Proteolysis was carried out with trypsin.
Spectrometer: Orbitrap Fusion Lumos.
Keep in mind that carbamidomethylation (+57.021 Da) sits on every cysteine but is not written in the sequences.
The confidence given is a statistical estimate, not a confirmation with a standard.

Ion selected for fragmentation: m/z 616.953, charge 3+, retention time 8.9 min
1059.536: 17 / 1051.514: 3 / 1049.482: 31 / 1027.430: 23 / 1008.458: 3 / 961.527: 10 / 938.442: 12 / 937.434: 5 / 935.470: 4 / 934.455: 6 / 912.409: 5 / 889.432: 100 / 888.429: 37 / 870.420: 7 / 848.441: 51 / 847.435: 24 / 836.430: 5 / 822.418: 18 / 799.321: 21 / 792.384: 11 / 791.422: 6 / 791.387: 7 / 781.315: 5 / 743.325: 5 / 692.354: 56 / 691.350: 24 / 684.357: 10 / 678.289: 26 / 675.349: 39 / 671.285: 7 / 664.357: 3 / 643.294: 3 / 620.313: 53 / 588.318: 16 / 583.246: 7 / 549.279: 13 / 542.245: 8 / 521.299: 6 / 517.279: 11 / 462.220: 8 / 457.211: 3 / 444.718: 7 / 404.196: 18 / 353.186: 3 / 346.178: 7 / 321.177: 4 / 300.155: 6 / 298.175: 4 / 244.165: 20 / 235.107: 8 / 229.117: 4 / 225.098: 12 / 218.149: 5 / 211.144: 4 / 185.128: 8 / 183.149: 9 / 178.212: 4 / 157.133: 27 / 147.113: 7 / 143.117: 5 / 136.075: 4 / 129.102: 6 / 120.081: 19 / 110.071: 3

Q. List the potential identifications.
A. SHKDDSELDFSALCPK (secure)

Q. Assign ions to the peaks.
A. imm(H) 110.071, imm(F) 120.081, y1-H2O 129.102, y1 147.113, b2 225.098, y2 244.165, y3 404.196, y4 517.279, b5 583.246, y5 588.318, y6 675.349, b7-H2O 781.315, b7 799.321, y7 822.418, b8 912.409, b9 1027.430

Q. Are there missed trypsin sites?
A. 1; cleavage was missed after K3.